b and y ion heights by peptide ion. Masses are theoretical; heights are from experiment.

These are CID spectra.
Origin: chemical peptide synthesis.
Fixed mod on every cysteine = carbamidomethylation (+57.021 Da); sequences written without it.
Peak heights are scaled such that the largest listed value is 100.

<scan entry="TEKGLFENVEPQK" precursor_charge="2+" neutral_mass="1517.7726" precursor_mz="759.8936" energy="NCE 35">
<mass>275.171 359.193 372.224 416.214 501.267 529.298 600.335 644.848 676.366 686.841 709.370 714.378 805.409 843.421 919.452 990.489 1018.520 1103.573 1147.563 1160.595 1288.690 1372.674</mass>
<intensity>1.0 3.0 47.0 5.0 14.0 19.0 5.0 100.0 13.0 1.0 5.0 23.0 8.0 25.0 3.0 55.0 14.0 15.0 49.0 59.0 5.0 5.0</intensity>
<label>"y2" "b3" "y3" "b4" "y4" "b5" "y5" "y11^2" "b6" "b12^2" "y12^2" "y6" "b7" "y7" "b8" "y8" "b9" "y9" "b10" "y10" "y11" "b12"</label>
</scan>

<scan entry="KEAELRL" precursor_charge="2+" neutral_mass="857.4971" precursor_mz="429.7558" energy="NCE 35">
<mass>258.145 288.203 329.182 364.208 365.708 401.287 458.225 530.330 571.309 601.367 730.409</mass>
<intensity>4.0 4.0 1.0 21.0 5.0 29.0 7.0 8.0 1.0 74.0 100.0</intensity>
<label>"b2" "y2" "b3" "b6^2" "y6^2" "y3" "b4" "y4" "b5" "y5" "y6"</label>
</scan>

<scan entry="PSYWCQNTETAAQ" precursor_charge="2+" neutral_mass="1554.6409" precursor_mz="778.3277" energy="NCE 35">
<mass>218.114 289.151 348.155 390.198 519.241 534.235 620.289 694.265 734.332 822.324 862.390 936.367 1022.421 1037.415 1166.457 1208.500 1267.505 1338.542 1409.579</mass>
<intensity>2.0 8.0 5.0 23.0 17.0 23.0 23.0 30.0 25.0 30.0 23.0 29.0 33.0 20.0 50.0 7.0 22.0 77.0 100.0</intensity>
<label>"y2" "y3" "b3" "y4" "y5" "b4" "y6" "b5" "y7" "b6" "y8" "b7" "y9" "b8" "b9" "y10" "b10" "b11" "b12"</label>
</scan>

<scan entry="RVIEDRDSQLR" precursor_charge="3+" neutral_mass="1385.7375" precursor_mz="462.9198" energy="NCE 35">
<mass>175.119 185.134 256.177 288.203 369.261 385.219 387.714 416.262 442.733 445.228 486.249 498.303 503.294 509.749 550.278 566.291 606.820 613.330 615.826 618.321</mass>
<intensity>10.0 2.0 1.0 4.0 6.0 7.0 64.0 3.0 34.0 100.0 3.0 45.0 14.0 2.0 13.0 5.0 18.0 20.0 17.0 8.0</intensity>
<label>"y1" "b3^2" "b2" "y2" "b3" "b6^2" "y6^2" "y3" "b7^2" "y7^2" "b8^2" "b4" "y4" "y8^2" "b9^2" "y9^2" "b10^2" "b5" "y10^2" "y5"</label>
</scan>

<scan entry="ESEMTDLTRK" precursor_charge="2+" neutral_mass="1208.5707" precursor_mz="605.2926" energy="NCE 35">
<mass>346.124 404.262 432.734 497.255 517.346 532.240 540.771 578.213 632.373 693.240 733.420 864.461 993.503 1063.472 1080.535</mass>
<intensity>22.2 22.2 22.2 44.4 100.0 11.1 100.0 22.2 55.6 22.2 77.8 55.6 22.2 33.3 44.4</intensity>
<label>"b3" "y3" "y7^2" "y8^2" "y4" "b9^2" "y9^2" "b5" "y5" "b6" "y6" "y7" "y8" "b9" "y9"</label>
</scan>

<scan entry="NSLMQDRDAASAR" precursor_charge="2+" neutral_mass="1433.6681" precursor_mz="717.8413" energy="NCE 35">
<mass>246.156 315.166 333.188 373.699 404.225 431.212 446.207 475.262 560.762 574.265 590.289 595.267 617.304 630.786 660.820 689.292 746.390 845.393 861.417 960.420 1031.458 1102.495 1120.516 1189.527 1233.600 1260.564</mass>
<intensity>2.0 14.0 4.0 40.0 6.0 2.0 2.0 93.0 7.0 2.0 17.0 2.0 8.0 2.0 9.0 22.0 22.0 8.0 2.0 100.0 5.0 10.0 2.0 6.0 2.0 19.0</intensity>
<label>"y2" "b3" "y3" "y7^2" "y4" "y8^2" "b4" "y5" "y10^2" "b5" "y6" "b11^2" "y11^2" "b12^2" "y12^2" "b6" "y7" "b7" "y8" "b8" "b9" "b10" "y10" "b11" "y11" "b12"</label>
</scan>

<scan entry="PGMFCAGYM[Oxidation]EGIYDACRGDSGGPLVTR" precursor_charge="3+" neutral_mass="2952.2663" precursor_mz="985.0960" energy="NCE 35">
<mass>433.190 557.802 593.221 637.817 642.393 664.258 673.336 699.415 721.280 730.849 786.447 812.381 868.923 884.343 897.434 901.474 958.495 961.955 998.396 1026.907 1035.473 1084.421 1114.596 1117.004 1145.515 1156.447 1160.421 1181.034 1184.958 1261.049 1330.526 1334.583 1339.561 1345.664 1400.103 1608.617</mass>
<intensity>6.2 3.1 12.5 9.4 3.1 15.6 43.8 6.2 6.2 12.5 56.2 40.6 12.5 12.5 50.0 3.1 21.9 31.2 3.1 6.2 25.0 43.8 34.4 15.6 100.0 3.1 9.4 75.0 6.2 71.9 6.2 43.8 6.2 9.4 9.4 9.4</intensity>
<label>"b4" "y11^2" "b5" "y12^2" "y6" "b6" "y13^2" "y7" "b7" "y14^2" "y8" "y15^2" "y16^2" "b8" "y17^2" "y9" "y10" "y18^2" "b17^2" "b18^2" "y19^2" "b19^2" "y11" "y20^2" "y21^2" "b21^2" "b10" "y22^2" "b22^2" "y23^2" "b12" "y24^2" "b25^2" "y13" "y25^2" "b14"</label>
</scan>

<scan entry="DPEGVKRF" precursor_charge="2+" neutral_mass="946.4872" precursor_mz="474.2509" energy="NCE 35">
<mass>166.086 342.130 368.211 391.711 399.151 416.737 450.282 606.372 735.415 782.416</mass>
<intensity>1.0 1.0 3.0 3.0 2.0 100.0 2.0 7.0 1.0 1.0</intensity>
<label>"y1" "b3" "y6^2" "b7^2" "b4" "y7^2" "y3" "y5" "y6" "b7"</label>
</scan>

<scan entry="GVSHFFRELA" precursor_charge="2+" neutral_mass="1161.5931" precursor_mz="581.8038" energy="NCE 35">
<mass>244.129 381.188 416.217 460.243 480.738 488.283 503.759 528.257 537.280 553.293 635.351 675.325 782.420 831.426 919.478 960.469 1006.510</mass>
<intensity>1.0 8.0 8.0 52.0 56.0 13.0 72.0 21.0 100.0 6.0 48.0 6.0 59.0 5.0 8.0 7.0 10.0</intensity>
<label>"b3" "b4" "b7^2" "y7^2" "b8^2" "y4" "y8^2" "b5" "b9^2" "y9^2" "y5" "b6" "y6" "b7" "y7" "b8" "y8"</label>
</scan>

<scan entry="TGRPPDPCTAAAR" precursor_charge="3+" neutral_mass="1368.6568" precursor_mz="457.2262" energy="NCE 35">
<mass>175.119 245.143 312.659 315.178 317.193 361.185 373.684 388.230 412.230 441.200 489.278 491.724 527.243 528.251 562.761 606.301 624.310 634.812 649.309 746.361 881.393</mass>
<intensity>1.0 2.0 13.0 2.0 6.0 3.0 100.0 11.0 1.0 17.0 18.0 10.0 6.0 3.0 2.0 6.0 62.0 3.0 3.0 7.0 2.0</intensity>
<label>"y1" "y5^2" "b6^2" "b3" "y3" "b7^2" "y7^2" "y4" "b4" "b8^2" "y5" "b9^2" "b10^2" "y10^2" "b11^2" "y11^2" "b6" "y12^2" "y6" "y7" "b8"</label>
</scan>